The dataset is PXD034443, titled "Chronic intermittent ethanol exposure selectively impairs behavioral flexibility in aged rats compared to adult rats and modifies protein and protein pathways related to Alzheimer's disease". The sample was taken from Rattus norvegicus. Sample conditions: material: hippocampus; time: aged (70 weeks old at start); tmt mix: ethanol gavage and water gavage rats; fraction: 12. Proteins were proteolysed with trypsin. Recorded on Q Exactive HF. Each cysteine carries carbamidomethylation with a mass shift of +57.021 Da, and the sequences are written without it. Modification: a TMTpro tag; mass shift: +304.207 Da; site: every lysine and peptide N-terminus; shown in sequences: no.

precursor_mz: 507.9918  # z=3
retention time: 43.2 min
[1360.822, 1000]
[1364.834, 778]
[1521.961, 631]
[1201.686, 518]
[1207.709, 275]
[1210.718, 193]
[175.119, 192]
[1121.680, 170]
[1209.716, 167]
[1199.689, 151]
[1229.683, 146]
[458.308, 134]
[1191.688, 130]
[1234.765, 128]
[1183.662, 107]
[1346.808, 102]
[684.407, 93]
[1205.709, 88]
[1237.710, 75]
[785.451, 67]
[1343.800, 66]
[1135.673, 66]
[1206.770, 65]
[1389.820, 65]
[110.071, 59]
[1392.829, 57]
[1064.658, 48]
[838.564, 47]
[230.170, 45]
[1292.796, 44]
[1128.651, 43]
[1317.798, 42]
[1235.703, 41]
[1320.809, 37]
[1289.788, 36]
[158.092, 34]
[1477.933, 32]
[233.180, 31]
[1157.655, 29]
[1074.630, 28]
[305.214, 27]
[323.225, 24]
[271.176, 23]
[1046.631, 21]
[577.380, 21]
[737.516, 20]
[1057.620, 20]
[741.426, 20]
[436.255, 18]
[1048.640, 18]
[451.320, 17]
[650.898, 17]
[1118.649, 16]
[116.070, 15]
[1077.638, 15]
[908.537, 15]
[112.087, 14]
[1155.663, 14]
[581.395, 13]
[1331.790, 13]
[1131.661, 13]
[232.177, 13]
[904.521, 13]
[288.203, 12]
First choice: KTPEGLLR
ID confidence: 99%
Could also be: none
PTMs: only the fixed ones | Formula: C56[13C]14H122N14[15N]4O18 | Monoisotopic mass: 1520.9536 Da | Precursor error: +0.0 ppm | Matched intensity: 26% | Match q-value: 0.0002 | Source protein: Leucine rich adaptor protein 1 (Lurap1, D4A8G3) | Protein's organism: Rattus norvegicus | Order not shown by the fragments: P3-E4
Assigned peaks:
[1360.822, 1000] "none"
[1364.834, 778] "none"
[1521.961, 631] "p"
[1201.686, 518] "none"
[1207.709, 275] "none"
[1210.718, 193] "none"
[175.119, 192] "y(1)"
[1121.680, 170] "b(5)"
[1209.716, 167] "none"
[1199.689, 151] "none"
[1229.683, 146] "none"
[458.308, 134] "y(4)"
[1191.688, 130] "none"
[1234.765, 128] "b(6)"
[1183.662, 107] "none"
[1346.808, 102] "none"
[684.407, 93] "y(6)"
[1205.709, 88] "none"
[1237.710, 75] "none"
[785.451, 67] "y(7)"
[1343.800, 66] "none"
[1135.673, 66] "none"
[1206.770, 65] "a(6)"
[1389.820, 65] "none"
[110.071, 59] "none"
[1392.829, 57] "none"
[1064.658, 48] "b(4)"
[838.564, 47] "b(2)"
[230.170, 45] "none"
[1292.796, 44] "none"
[1128.651, 43] "none"
[1317.798, 42] "none"
[1235.703, 41] "none"
[1320.809, 37] "none"
[1289.788, 36] "none"
[158.092, 34] "y(1)-NH3"
[1477.933, 32] "none"
[233.180, 31] "none"
[1157.655, 29] "none"
[1074.630, 28] "none"
[305.214, 27] "cleaved tag"
[323.225, 24] "none"
[271.176, 23] "y(2)-NH3"
[1046.631, 21] "none"
[577.380, 21] "none"
[737.516, 20] "b(1)"
[1057.620, 20] "none"
[741.426, 20] "none"
[436.255, 18] "none"
[1048.640, 18] "none"
[451.320, 17] "none"
[650.898, 17] "none"
[1118.649, 16] "none"
[116.070, 15] "none"
[1077.638, 15] "none"
[908.537, 15] "none"
[112.087, 14] "immonium R-NH3"
[1155.663, 14] "none"
[581.395, 13] "none"
[1331.790, 13] "none"
[1131.661, 13] "none"
[232.177, 13] "none"
[904.521, 13] "none"
[288.203, 12] "y(2)"